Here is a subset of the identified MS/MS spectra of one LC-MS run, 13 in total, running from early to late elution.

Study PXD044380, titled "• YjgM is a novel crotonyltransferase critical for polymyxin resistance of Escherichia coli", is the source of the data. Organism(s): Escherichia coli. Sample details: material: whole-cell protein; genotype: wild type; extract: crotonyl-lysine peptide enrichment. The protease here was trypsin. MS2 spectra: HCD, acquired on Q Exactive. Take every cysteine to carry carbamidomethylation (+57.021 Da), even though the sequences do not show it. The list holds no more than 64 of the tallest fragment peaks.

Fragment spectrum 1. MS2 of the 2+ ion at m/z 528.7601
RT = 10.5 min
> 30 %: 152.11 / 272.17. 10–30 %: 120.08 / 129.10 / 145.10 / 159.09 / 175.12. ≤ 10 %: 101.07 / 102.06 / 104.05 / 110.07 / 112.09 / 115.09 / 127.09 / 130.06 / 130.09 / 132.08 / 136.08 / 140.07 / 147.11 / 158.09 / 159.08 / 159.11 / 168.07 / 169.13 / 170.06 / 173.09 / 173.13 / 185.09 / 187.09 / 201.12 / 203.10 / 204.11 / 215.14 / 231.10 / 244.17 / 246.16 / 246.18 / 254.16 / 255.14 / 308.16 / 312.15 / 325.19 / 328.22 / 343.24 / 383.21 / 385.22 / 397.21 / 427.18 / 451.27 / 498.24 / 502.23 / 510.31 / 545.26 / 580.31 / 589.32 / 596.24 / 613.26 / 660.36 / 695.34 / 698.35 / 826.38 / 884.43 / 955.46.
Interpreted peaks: y_1 +R at 175.12 | y_2 +P at 272.17 | y_4 +DD at 502.23 | y_5 +K[Crotonyl] at 698.35 | y_6 +W at 884.43 | y_7 +A at 955.46 | b_2 +TA at 173.09 | y_1-NH3 at 158.09 | y_2-H2O at 254.16 | y_2-NH3 at 255.14 | a_2 at 145.10 | internal-K[Crotonyl]D at 312.15 | internal-WK[Crotonyl] at 383.21 | internal-K[Crotonyl]DD at 427.18 | internal-WK[Crotonyl]D at 498.24 | internal-WK[Crotonyl]DD at 613.26 | imm(R-NH3) at 112.09 | imm(W) at 159.09
Potential peptides: {"TAWK[Crotonyl]DDPR": "confident"}

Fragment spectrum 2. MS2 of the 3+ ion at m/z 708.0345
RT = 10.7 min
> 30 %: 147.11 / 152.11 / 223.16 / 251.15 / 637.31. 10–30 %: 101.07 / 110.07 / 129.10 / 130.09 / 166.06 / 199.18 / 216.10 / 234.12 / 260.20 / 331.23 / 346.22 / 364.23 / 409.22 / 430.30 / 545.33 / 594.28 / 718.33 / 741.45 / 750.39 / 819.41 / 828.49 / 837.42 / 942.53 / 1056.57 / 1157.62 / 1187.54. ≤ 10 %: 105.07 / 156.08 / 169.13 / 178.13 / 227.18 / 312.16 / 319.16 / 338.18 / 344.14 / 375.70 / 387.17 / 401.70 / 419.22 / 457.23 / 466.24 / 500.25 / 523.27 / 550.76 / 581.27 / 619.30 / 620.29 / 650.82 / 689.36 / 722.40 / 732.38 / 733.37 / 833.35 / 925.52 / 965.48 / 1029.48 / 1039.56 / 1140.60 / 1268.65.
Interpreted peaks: y_1 +K at 147.11 | y_2 +I at 260.20 | y_3 +A at 331.23 | y_4 +V at 430.30 | y_5 +D at 545.33 | y_6 +K[Crotonyl] at 741.45 | y_7 +S at 828.49 | y_8 +N at 942.53 | y_9 +N at 1056.57 | y_10 +T at 1157.62 | b_2 +LH at 251.15 | b_3 +S at 338.18 | b_4 +Q at 466.24 | b_5 +G at 523.27 | b_6 +N at 637.31 | b_6 2+ at 319.16 | b_7 +L at 750.39 | b_7 2+ at 375.70 | b_8 +S at 837.42 | b_8 2+ at 419.22 | b_9 +Q at 965.48 | y_1-H2O at 129.10 | y_1-NH3 at 130.09 | y_11-NH3 at 1268.65 | b_6-H2O at 619.30 | b_7-H2O at 732.38 | b_7-NH3 at 733.37 | b_8-H2O at 819.41 | a_2 at 223.16 | a_7 at 722.40 | internal-SQ at 216.10 | internal-K[Crotonyl]D at 312.16 | internal-SQGN at 387.17 | imm(Q) at 101.07 | imm(H) at 110.07
Potential peptides: {"LHSQGNLSQTNNSK[Crotonyl]DVAIK": "confident"}

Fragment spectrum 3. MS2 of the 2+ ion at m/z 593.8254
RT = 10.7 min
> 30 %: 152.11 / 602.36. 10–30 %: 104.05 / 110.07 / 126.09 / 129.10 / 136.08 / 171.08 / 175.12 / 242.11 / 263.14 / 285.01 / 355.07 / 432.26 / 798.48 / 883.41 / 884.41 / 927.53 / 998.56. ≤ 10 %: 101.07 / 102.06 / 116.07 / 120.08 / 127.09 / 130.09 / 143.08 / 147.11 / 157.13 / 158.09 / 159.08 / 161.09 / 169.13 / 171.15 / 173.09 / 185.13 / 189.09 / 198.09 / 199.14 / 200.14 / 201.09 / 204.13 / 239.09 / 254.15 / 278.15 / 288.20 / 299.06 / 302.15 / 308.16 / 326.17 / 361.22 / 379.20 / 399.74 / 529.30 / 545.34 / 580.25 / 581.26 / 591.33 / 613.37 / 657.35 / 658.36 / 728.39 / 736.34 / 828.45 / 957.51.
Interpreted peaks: y_1 +R at 175.12 | y_3 +SV at 361.22 | y_4 +A at 432.26 | y_5 +I at 545.34 | y_6 +G at 602.36 | y_7 +K[Crotonyl] at 798.48 | y_7 2+ at 399.74 | y_8 +E at 927.53 | y_9 +A at 998.56 | b_2 +TS at 189.09 | y_1-NH3 at 158.09 | b_2-H2O at 171.08 | b_3-H2O at 242.11 | a_2 at 161.09 | imm(E) at 102.06
Potential peptides: {"TSAEK[Crotonyl]GIASVR": "confident"}

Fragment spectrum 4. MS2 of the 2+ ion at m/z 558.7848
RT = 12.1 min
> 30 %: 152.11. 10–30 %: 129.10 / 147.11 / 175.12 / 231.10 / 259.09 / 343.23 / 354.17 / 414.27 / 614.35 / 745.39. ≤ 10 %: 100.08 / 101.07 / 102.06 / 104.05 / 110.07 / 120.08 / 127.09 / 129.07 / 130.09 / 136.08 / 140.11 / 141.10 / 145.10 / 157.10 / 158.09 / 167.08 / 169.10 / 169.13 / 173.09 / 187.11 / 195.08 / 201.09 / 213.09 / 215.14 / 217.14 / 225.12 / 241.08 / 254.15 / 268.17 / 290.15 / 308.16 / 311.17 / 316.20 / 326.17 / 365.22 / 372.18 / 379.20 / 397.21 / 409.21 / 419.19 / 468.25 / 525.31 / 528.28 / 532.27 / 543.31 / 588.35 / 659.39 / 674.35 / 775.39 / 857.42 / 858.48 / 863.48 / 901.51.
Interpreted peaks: y_1 +K at 147.11 | y_2 +K[Crotonyl] at 343.23 | y_3 +A at 414.27 | y_4 +E at 543.31 | y_5 +A at 614.35 | y_6 +M at 745.39 | y_7 +L at 858.48 | b_2 +EE at 259.09 | b_3 +L at 372.18 | y_1-H2O at 129.10 | y_1-NH3 at 130.09 | y_4-H2O at 525.31 | b_2-H2O at 241.08 | b_3-H2O at 354.17 | a_1 at 102.06 | a_2 at 231.10 | internal-EAK[Crotonyl]-H2O at 379.20 | internal-EAK[Crotonyl] at 397.21 | internal-AEAK[Crotonyl] at 468.25 | imm(M) at 104.05
Potential peptides: {"EELMAEAK[Crotonyl]K": "confident"}

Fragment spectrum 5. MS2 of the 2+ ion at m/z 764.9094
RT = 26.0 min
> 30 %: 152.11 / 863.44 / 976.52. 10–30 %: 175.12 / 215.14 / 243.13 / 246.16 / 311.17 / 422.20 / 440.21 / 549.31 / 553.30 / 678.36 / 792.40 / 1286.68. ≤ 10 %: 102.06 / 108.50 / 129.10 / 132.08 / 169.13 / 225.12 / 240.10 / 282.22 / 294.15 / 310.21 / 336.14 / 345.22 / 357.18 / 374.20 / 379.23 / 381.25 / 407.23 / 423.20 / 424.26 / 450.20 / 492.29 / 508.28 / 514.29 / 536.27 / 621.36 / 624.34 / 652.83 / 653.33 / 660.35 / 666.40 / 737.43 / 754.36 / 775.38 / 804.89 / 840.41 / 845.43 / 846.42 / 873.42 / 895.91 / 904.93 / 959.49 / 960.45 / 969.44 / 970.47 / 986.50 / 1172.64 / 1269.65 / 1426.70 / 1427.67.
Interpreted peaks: y_1 +R at 175.12 | y_2 +A at 246.16 | y_3 +V at 345.22 | y_4 +F at 492.29 | y_5 +G at 549.31 | y_6 +E at 678.36 | y_7 +N at 792.40 | y_8 +A at 863.44 | y_9 +L at 976.52 | y_10 +K[Crotonyl] at 1172.64 | y_11 +N at 1286.68 | b_2 +IE at 243.13 | b_3 +N at 357.18 | b_4 +K[Crotonyl] at 553.30 | y_6-H2O at 660.35 | y_7-NH3 at 775.38 | y_8-H2O at 845.43 | y_8-NH3 at 846.42 | y_9-NH3 at 959.49 | y_11-NH3 at 1269.65 | b_2-H2O at 225.12 | b_4-NH3 at 536.27 | a_2 at 215.14 | internal-K[Crotonyl]L-CO at 282.22 | internal-K[Crotonyl]L at 310.21 | internal-NK[Crotonyl] at 311.17 | internal-K[Crotonyl]LA at 381.25 | internal-ENK[Crotonyl]-H2O at 422.20 | internal-NK[Crotonyl]L at 424.26 | internal-ENK[Crotonyl] at 440.21 | imm(E) at 102.06
Potential peptides: {"IENK[Crotonyl]LANEGFVAR": "confident"}

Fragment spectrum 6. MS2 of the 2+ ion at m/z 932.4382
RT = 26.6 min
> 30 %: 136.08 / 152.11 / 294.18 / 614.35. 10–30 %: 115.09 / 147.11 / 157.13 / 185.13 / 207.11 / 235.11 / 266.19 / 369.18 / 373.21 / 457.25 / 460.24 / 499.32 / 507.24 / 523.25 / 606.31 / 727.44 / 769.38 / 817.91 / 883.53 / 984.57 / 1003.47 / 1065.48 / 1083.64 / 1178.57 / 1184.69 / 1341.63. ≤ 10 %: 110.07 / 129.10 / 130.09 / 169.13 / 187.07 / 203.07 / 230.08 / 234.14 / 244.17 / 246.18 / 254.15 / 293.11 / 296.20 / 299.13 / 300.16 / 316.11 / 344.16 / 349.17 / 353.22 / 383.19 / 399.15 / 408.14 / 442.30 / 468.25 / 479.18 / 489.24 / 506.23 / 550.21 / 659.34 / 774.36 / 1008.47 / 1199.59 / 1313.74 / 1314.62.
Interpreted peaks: y_1 +K at 147.11 | y_3 +PE at 373.21 | y_4 +S at 460.24 | y_6 +AQ at 659.34 | y_7 +D at 774.36 | y_9 +SF at 1008.47 | y_10 +G at 1065.48 | y_11 +L at 1178.57 | y_12 +Y at 1341.63 | y_13 2+ +K[Crotonyl] at 769.38 | y_14 2+ +P at 817.91 | b_2 +DN at 230.08 | b_4 +PK[Crotonyl] at 523.25 | y_1-H2O at 129.10 | y_1-NH3 at 130.09 | b_4-NH3 at 506.23 | a_3 at 299.13 | internal-PK[Crotonyl]Y at 457.25 | imm(Y) at 136.08
Potential peptides: {"DNPK[Crotonyl]YLGSFDAQSPEK": "confident"}

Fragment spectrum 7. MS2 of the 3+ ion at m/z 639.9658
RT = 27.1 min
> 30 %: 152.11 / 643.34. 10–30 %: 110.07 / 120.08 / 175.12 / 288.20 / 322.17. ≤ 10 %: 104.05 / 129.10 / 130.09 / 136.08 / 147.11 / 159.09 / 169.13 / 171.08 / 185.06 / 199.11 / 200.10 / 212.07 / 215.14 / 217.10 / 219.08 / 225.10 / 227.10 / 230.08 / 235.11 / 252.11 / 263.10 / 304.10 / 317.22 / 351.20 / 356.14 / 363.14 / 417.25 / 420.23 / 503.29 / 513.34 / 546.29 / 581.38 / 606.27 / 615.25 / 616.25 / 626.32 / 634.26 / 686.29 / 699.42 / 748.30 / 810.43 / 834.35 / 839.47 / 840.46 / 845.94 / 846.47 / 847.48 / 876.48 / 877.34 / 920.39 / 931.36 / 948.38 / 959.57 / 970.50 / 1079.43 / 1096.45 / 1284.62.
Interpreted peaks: y_1 +R at 175.12 | y_2 +I at 288.20 | y_3 +E at 417.25 | y_4 +E at 546.29 | y_5 +P at 643.34 | y_5 2+ at 322.17 | y_6 +K[Crotonyl] at 839.47 | y_6 2+ at 420.23 | y_7 +M at 970.50 | y_10 +NEA at 1284.62 | b_2 +FD at 263.10 | b_5 +FSH at 634.26 | b_6 +N at 748.30 | b_7 +E at 877.34 | b_8 +A at 948.38 | b_9 +M at 1079.43 | y_5-NH3 at 626.32 | b_5-H2O at 616.25 | b_8-NH3 at 931.36 | a_2 at 235.11 | a_5 at 606.27 | a_8 at 920.39 | internal-PE-CO at 199.11 | internal-SH at 225.10 | internal-PE at 227.10 | internal-HN at 252.11 | internal-PEE at 356.14 | imm(M) at 104.05 | imm(H) at 110.07 | imm(F) at 120.08
Potential peptides: {"FDFSHNEAMK[Crotonyl]PEEIR": "confident"}

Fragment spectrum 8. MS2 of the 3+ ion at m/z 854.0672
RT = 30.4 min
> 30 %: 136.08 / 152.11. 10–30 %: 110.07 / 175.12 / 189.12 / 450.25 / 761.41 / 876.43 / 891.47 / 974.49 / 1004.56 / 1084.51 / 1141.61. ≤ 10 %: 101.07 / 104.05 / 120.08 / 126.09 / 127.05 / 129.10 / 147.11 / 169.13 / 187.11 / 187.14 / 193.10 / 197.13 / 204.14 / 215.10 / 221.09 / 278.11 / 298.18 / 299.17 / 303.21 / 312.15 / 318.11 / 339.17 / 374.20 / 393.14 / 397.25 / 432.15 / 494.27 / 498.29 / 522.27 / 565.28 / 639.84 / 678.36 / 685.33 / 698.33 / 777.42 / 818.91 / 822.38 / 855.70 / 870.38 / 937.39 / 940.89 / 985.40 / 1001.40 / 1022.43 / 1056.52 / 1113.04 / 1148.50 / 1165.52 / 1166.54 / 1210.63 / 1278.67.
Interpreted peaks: y_1 +R at 175.12 | y_3 +FQ at 450.25 | y_4 +D at 565.28 | y_5 +L at 678.36 | y_6 +V at 777.42 | y_7 +N at 891.47 | y_8 +L at 1004.56 | y_9 +H at 1141.61 | y_10 +H at 1278.67 | y_10 2+ at 639.84 | y_13 2+ +SGV at 761.41 | y_14 2+ +D at 818.91 | y_15 2+ +D at 876.43 | y_16 2+ +K[Crotonyl] at 974.49 | y_19 2+ +GGY at 1113.04 | b_4 at 393.14 | y_8-NH3 2+ at 494.27 | b_3-H2O at 318.11 | b_5-H2O at 432.15 | internal-YG-CO at 193.10 | internal-YG at 221.09 | internal-YGG at 278.11 | internal-K[Crotonyl]D at 312.15 | imm(Q) at 101.07 | imm(H) at 110.07 | imm(F) at 120.08 | imm(Y) at 136.08
Potential peptides: {"GDYGGYK[Crotonyl]DDSGVHHLNVLDFQR": "confident"}

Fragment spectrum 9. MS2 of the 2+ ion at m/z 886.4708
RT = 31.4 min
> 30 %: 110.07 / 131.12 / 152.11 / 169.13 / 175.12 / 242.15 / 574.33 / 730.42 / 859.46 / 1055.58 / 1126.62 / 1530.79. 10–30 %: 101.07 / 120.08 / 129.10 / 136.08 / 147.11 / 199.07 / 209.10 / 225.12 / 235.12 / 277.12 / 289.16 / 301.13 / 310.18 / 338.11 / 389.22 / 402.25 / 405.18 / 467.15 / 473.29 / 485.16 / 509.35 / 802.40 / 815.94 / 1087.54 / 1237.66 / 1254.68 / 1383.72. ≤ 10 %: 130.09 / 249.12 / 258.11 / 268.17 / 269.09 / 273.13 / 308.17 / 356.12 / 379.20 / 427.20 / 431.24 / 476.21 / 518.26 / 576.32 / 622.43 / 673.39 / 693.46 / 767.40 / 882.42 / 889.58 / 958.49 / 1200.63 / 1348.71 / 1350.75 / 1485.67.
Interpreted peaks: y_1 +R at 175.12 | y_2 +N at 289.16 | y_3 +L at 402.25 | y_4 +A at 473.29 | y_5 +T at 574.33 | y_7 +GV at 730.42 | y_8 +E at 859.46 | y_9 +K[Crotonyl] at 1055.58 | y_10 +A at 1126.62 | y_11 +Q at 1254.68 | y_12 +E at 1383.72 | y_13 +F at 1530.79 | b_2 +IQ at 242.15 | b_3 +F at 389.22 | b_4 +E at 518.26 | y_11-NH3 at 1237.66 | b_2-NH3 at 225.12 | internal-FE-CO at 249.12 | internal-EQ at 258.11 | internal-AK[Crotonyl] at 268.17 | internal-FE at 277.12 | internal-QFE at 405.18 | internal-FEQA at 476.21 | imm(Q) at 101.07 | imm(F) at 120.08
Potential peptides: {"IQFEQAK[Crotonyl]EGVTALNR": "confident"}

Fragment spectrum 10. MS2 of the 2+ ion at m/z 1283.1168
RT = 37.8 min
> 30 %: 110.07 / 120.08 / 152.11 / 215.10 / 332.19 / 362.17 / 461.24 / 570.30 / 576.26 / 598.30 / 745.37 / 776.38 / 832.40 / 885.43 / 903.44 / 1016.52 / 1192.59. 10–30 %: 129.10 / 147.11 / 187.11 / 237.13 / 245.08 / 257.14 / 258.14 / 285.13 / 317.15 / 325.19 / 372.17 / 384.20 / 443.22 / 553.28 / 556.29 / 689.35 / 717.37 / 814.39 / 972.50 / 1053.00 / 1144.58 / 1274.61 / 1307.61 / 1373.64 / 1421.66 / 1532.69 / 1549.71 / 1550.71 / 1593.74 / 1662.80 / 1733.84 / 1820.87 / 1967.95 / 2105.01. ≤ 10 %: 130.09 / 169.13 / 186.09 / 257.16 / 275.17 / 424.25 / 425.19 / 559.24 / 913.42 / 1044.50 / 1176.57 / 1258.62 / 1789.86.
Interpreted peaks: y_1 +K at 147.11 | y_2 +Q at 275.17 | y_3 +G at 332.19 | y_5 +DE at 576.26 | y_6 +L at 689.35 | y_7 +S at 776.38 | y_8 +K[Crotonyl] at 972.50 | y_10 +GY at 1192.59 | y_11 +D at 1307.61 | y_12 +N at 1421.66 | y_13 +Q at 1549.71 | y_14 +I at 1662.80 | y_15 +A at 1733.84 | y_16 +S at 1820.87 | y_17 +F at 1967.95 | b_2 +DV at 215.10 | b_3 +F at 362.17 | b_4 +V at 461.24 | b_5 +H at 598.30 | b_6 +F at 745.37 | b_7 +S at 832.40 | b_8 +A at 903.44 | b_9 +I at 1016.52 | b_10 +Q at 1144.58 | b_11 +N at 1258.62 | b_12 +D at 1373.64 | b_14 +GY at 1593.74 | b_15 +K[Crotonyl] at 1789.86 | b_18 +SLD at 2105.01 | b_18 2+ at 1053.00 | y_1-H2O at 129.10 | y_1-NH3 at 130.09 | y_2-H2O at 257.16 | y_2-NH3 at 258.14 | y_5-NH3 at 559.24 | y_13-NH3 at 1532.69 | b_4-H2O at 443.22 | b_7-H2O at 814.39 | b_8-H2O at 885.43 | b_18-NH3 2+ at 1044.50 | a_2 at 187.11 | a_5 at 570.30 | a_6 at 717.37 | p-NH3 2+ at 1274.61 | internal-GQ at 186.09 | internal-VH at 237.13 | internal-DE at 245.08 | internal-HF-CO at 257.14 | internal-HF at 285.13 | internal-HFS at 372.17 | internal-FVH at 384.20 | imm(H) at 110.07 | imm(F) at 120.08 | y_13 isotope at 1550.71
Potential peptides: {"DVFVHFSAIQNDGYK[Crotonyl]SLDEGQK": "confident"}

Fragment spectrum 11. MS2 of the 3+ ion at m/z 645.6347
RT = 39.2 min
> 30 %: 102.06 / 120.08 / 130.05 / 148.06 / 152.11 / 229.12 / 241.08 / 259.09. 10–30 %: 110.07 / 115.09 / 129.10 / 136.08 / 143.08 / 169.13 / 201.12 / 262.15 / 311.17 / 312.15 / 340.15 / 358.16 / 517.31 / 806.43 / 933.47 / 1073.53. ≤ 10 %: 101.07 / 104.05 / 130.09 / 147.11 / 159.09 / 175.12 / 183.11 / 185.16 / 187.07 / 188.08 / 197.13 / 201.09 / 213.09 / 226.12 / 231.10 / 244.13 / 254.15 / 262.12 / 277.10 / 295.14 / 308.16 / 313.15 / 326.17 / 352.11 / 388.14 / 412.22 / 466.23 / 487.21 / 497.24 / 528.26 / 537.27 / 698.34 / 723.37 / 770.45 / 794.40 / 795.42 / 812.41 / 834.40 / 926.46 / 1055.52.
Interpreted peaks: y_1 +E at 148.06 | y_2 +E at 277.10 | b_2 +AA at 143.08 | b_3 +T at 244.13 | b_9 at 926.46 | b_10 +F at 1073.53 | b_10 2+ at 537.27 | y_1-H2O at 130.05 | y_2-H2O at 259.09 | y_3-H2O at 388.14 | y_4-H2O at 487.21 | b_3-H2O at 226.12 | b_4-H2O at 313.15 | b_5-H2O at 412.22 | b_7-H2O at 723.37 | b_8-H2O at 794.40 | b_10-H2O at 1055.52 | b_10-H2O 2+ at 528.26 | a_2 at 115.09 | internal-DA at 187.07 | internal-VE-CO at 201.12 | internal-VE at 229.12 | internal-NF at 262.12 | internal-VEE-H2O at 340.15 | internal-VEE at 358.16 | internal-K[Crotonyl]DAN at 497.24 | imm(E) at 102.06 | imm(F) at 120.08
Potential peptides: {"AATSVK[Crotonyl]DANFVEEVEEE": "fairly confident"}

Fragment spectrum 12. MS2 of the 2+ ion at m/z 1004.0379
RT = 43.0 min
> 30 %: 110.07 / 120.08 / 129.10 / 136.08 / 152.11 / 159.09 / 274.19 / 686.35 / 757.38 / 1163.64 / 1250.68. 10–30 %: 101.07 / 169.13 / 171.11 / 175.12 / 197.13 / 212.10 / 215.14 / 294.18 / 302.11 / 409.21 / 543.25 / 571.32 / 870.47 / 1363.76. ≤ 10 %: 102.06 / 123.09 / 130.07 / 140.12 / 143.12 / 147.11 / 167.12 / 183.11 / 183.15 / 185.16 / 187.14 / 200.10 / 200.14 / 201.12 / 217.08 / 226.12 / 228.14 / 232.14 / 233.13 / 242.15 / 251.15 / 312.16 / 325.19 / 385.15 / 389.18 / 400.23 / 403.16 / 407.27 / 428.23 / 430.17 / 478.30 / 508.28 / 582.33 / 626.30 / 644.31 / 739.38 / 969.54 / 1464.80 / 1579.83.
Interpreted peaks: y_1 +R at 175.12 | y_2 +V at 274.19 | y_6 at 686.35 | y_8 +LA at 870.47 | y_10 +PK[Crotonyl] at 1163.64 | y_12 +LS at 1363.76 | y_13 +T at 1464.80 | y_14 +D at 1579.83 | b_2 +LG at 171.11 | b_3 +A at 242.15 | b_4 +W at 428.23 | b_5 +D at 543.25 | b_6 +T at 644.31 | b_7 +L at 757.38 | b_11 at 1250.68 | b_6-H2O at 626.30 | b_7-H2O at 739.38 | a_2 at 143.12 | a_4 at 400.23 | internal-LS-H2O at 183.11 | internal-TL-CO at 187.14 | internal-TL-H2O at 197.13 | internal-LS at 201.12 | internal-TL at 215.14 | internal-DT at 217.08 | internal-PK[Crotonyl] at 294.18 | internal-WD at 302.11 | internal-WDT at 403.16 | internal-PK[Crotonyl]L at 407.27 | internal-GAWD at 430.17 | internal-PK[Crotonyl]LA at 478.30 | imm(E) at 102.06 | imm(W) at 159.09
Potential peptides: {"LGAWDTLSPK[Crotonyl]LAPAEDVR": "fairly confident"}

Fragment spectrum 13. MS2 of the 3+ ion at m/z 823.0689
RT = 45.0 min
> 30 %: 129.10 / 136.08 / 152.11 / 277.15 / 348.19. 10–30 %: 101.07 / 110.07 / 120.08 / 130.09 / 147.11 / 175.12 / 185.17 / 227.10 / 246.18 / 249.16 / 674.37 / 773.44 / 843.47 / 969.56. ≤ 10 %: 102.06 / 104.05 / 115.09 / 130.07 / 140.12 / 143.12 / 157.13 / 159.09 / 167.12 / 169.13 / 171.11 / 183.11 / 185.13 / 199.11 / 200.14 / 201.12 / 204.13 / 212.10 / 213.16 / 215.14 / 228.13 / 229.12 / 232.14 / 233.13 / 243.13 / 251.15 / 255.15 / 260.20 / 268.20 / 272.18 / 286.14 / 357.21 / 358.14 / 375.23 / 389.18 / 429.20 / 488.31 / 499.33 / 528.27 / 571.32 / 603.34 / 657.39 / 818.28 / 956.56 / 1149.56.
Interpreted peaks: y_1 +K at 147.11 | y_2 +V at 246.18 | y_3 +E at 375.23 | y_4 +L at 488.31 | y_5 +D at 603.34 | y_6 +A at 674.37 | y_7 +V at 773.44 | y_8 +K[Crotonyl] at 969.56 | b_2 +IY at 277.15 | b_3 +A at 348.19 | y_1-H2O at 129.10 | y_1-NH3 at 130.09 | y_3-H2O at 357.21 | a_2 at 249.16 | internal-VAD at 286.14 | internal-ADLE at 429.20 | imm(E) at 102.06 | imm(M) at 104.05 | imm(Y) at 136.08
Potential peptides: {"IYALPEMSEEDGYK[Crotonyl]VADLEVK": "confident"}